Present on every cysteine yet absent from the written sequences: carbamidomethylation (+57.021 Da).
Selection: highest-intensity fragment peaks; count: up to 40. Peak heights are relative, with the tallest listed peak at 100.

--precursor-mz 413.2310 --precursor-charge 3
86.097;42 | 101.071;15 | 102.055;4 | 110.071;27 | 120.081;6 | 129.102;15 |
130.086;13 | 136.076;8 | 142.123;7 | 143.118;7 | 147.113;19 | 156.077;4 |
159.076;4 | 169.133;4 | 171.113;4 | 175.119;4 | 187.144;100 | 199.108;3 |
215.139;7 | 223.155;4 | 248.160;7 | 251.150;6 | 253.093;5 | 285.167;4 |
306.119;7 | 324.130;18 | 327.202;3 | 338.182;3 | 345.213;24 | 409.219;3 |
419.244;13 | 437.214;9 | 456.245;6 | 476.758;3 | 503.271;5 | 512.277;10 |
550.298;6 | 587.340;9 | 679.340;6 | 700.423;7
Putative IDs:
1) TIADHLIEPTK - 0.99
Modified residues: none
Mass error: -0.2 ppm
Share of listed intensity explained: 82%
Species: Aliivibrio salmonicida
Measured neutral mass: 1236.671 Da
Assigned peaks:
86.097;42 L/I immonium | 101.071;15 unassigned | 102.055;4 E immonium | 110.071;27 H immonium | 120.081;6 unassigned | 129.102;15 y1-H2O |
130.086;13 y1-NH3 | 136.076;8 unassigned | 142.123;7 unassigned | 143.118;7 unassigned | 147.113;19 y1 | 156.077;4 unassigned |
159.076;4 unassigned | 169.133;4 unassigned | 171.113;4 PT-CO internal | 175.119;4 unassigned | 187.144;100 a2 | 199.108;3 PT internal |
215.139;7 b2 | 223.155;4 HL-CO internal | 248.160;7 y2 | 251.150;6 HL internal | 253.093;5 DH internal | 285.167;4 y5-H2O^2+ |
306.119;7 unassigned | 324.130;18 ADH internal | 327.202;3 y3-H2O | 338.182;3 unassigned | 345.213;24 y3 | 409.219;3 unassigned |
419.244;13 y7^2+ | 437.214;9 IADH internal | 456.245;6 y4-H2O | 476.758;3 y8^2+ | 503.271;5 y9-H2O^2+ | 512.277;10 y9^2+ |
550.298;6 unassigned | 587.340;9 y5 | 679.340;6 unassigned | 700.423;7 y6

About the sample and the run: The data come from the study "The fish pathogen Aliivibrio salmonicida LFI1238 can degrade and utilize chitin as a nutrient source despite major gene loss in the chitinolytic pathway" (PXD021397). The sample was prepared from Aliivibrio salmonicida LFI1238. Proteins were cut into peptides with trypsin. Instrument: Q Exactive (fragmentation by HCD).